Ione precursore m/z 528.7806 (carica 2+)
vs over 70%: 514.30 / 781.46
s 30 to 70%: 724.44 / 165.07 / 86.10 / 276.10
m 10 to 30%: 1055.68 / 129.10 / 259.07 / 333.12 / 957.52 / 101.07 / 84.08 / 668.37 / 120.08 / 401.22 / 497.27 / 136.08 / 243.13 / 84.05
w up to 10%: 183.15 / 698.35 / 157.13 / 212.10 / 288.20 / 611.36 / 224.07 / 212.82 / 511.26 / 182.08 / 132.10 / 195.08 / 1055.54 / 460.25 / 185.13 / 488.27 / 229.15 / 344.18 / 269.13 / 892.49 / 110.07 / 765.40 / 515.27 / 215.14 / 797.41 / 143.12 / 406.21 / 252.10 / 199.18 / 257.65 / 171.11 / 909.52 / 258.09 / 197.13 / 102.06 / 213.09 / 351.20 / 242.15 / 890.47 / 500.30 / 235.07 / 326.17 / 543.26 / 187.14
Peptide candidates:
1. M[Oxidation]QGPIPERI, probability 0.99
Formula: C45H77N13O14S
Calculated monoisotopic mass: 1055.5434 Da
Mass error: +3.1 ppm
Backbone bonds with an ion: 6 of 8
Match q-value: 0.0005
Precursor neutral mass: 1055.547 Da
Order taken from the database: P4-I5, P6-E7
Peak assignments: 84.05 -> Imm-E-H2O | 86.10 -> Imm-L/I | 101.07 -> Imm-Q | 102.06 -> Imm-E | 132.10 -> y1 | 212.10 -> b2-CH4SO | 257.65 -> y4^2+ | 258.09 -> b2-H2O | 259.07 -> b2-NH3 | 269.13 -> b3-CH4SO | 276.10 -> b2 | 288.20 -> y2 | 333.12 -> b3 | 497.27 -> y4-NH3 | 514.30 -> y4 | 515.27 -> a5 | 543.26 -> b5 | 724.44 -> y6 | 781.46 -> y7 | 892.49 -> y8-NH3 | 909.52 -> y8

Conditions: Origin (species): Homo sapiens. Recorded for this sample: extract: MHC class I immunoprecipitated peptides. The peptides were analyzed without enzymatic digestion. Acquisition was done on orbitrap.